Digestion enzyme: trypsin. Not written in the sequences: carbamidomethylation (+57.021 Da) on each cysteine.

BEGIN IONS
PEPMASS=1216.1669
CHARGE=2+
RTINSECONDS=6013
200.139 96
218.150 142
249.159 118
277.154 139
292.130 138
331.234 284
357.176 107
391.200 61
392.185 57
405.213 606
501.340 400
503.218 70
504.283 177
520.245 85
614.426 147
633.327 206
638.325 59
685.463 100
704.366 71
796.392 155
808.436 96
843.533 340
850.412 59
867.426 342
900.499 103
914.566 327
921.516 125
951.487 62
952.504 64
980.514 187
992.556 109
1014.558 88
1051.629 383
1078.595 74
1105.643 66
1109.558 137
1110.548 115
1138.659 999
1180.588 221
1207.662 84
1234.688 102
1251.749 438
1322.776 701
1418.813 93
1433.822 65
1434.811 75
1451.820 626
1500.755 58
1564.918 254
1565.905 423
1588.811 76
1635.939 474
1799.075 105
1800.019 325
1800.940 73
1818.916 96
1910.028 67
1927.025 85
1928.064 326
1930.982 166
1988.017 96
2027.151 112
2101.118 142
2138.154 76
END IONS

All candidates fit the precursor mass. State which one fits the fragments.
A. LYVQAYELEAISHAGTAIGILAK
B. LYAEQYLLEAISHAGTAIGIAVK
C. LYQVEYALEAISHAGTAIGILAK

It is C, LYQVEYALEAISHAGTAIGILAK. b and y ion matches: 24 for A, 1 for B and 29 for C.

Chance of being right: 99%
Explained peaks: 1138.659 [y12] | 1322.776 [y14] | 1451.820 [y15] | 405.213 [b3] | 1635.939 [y17] | 1251.749 [y13] | 501.340 [y5] | 1051.629 [y11] | 867.426 [b7] | 843.533 [y9] | 914.566 [y10] | 1928.064 [y19] | 331.234 [y3] | 1564.918 [y16] | 1180.588 [b10] | 633.327 [b5] | 980.514 [b8] | 504.283 [b4] | 1930.982 [b18] | 796.392 [b6] | 614.426 [y6] | 2101.118 [b20] | 218.150 [y2] | 277.154 [b2] | 292.130 [YQ internal] | 1109.558 [b9] | 249.159 [a2] | 2027.151 [y20] | 357.176 [QVE internal] | 685.463 [y7] | 1988.017 [b19] | 200.139 [y2-H2O] | 520.245 [YQVE internal] | 1207.662 [parent-NH3++] | 1588.811 [b14] | 2138.154 [y21-NH3] | 1434.811 [y15-NH3] | 1910.028 [y19-H2O] | 1433.822 [y15-H2O] | 391.200 [YQV internal] | 850.412 [b7-NH3] | 1500.755 [b13-NH3] | 392.185 [VEY internal]